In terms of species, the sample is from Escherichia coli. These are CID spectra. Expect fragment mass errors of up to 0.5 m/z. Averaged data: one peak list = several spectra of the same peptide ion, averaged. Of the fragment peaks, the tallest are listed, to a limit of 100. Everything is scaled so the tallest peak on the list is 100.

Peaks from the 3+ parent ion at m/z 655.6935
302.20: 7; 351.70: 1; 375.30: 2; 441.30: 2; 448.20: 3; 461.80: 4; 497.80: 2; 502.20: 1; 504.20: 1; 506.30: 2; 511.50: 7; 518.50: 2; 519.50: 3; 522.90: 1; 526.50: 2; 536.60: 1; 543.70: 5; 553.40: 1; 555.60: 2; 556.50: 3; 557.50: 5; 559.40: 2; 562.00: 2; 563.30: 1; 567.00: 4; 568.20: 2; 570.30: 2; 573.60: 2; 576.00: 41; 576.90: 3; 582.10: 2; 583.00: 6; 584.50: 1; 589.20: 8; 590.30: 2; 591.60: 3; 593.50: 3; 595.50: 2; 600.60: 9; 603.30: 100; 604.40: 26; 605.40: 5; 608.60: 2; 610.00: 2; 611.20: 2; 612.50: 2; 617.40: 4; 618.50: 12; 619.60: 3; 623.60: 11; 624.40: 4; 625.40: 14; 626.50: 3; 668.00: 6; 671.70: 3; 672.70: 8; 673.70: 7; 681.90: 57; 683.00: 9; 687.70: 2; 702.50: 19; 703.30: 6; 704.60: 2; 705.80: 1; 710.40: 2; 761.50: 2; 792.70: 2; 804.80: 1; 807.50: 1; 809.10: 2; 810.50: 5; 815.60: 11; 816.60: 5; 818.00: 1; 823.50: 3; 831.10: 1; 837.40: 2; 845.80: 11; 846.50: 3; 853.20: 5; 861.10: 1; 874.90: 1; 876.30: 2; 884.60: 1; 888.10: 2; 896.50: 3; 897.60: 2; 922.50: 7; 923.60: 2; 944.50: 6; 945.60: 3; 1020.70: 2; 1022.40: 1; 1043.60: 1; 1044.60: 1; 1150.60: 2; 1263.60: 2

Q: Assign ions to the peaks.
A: 603.30 is y5, 302.20 is y5^2, 702.50 is y6, 815.60 is y7, 944.50 is y8, 853.20 is y16^2, 823.50 is b8, 922.50 is b9, 461.80 is b9^2, 511.50 is b10^2, 576.00 is b11^2, 681.90 is b13^2, 845.80 is b16^2, 623.60 is b12-18^2, 625.40 is a6, 604.40 is y5 13C, 816.60 is y7 13C, 923.60 is b9 13C, 945.60 is y8 13C

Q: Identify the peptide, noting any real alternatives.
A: {"LM(ox)ASHPGLVVELVPMVTR": "near certain"}

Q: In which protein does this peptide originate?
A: Porphobilinogen deaminase (hemC, P06983), residues 27 to 44.